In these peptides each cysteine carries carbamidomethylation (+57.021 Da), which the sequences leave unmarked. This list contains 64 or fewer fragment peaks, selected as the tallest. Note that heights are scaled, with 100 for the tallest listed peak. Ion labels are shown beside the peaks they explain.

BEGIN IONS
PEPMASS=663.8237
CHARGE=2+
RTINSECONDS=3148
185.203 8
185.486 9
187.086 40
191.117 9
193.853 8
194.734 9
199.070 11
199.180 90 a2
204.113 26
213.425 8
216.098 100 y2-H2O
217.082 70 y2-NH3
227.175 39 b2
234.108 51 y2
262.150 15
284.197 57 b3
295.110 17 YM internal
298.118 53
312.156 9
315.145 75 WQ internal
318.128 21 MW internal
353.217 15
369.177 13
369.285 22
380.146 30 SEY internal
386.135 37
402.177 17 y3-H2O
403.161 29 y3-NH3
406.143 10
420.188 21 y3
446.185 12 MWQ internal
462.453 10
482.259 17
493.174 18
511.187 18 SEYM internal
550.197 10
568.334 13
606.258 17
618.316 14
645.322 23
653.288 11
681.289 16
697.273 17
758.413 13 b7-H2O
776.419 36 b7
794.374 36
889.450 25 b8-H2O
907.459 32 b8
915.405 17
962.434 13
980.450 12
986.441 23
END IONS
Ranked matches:
1. LLGLSEYMWQS (0.99)
Elemental formula: C61H91N13O18S; Monoisotopic mass: 1325.6326 Da; Precursor mass error: +0.2 ppm; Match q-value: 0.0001; From protein: Exocyst complex component Sec8 (CTHT_0061930, G0SE01); Location: 1116-1126; Species: Chaetomium thermophilum

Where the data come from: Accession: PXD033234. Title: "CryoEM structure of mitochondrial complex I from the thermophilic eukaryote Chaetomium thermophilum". Species of origin: Thermochaetoides thermophila. Proteins were subjected to digestion with trypsin. Run on Orbitrap Fusion Lumos, fragmented with HCD.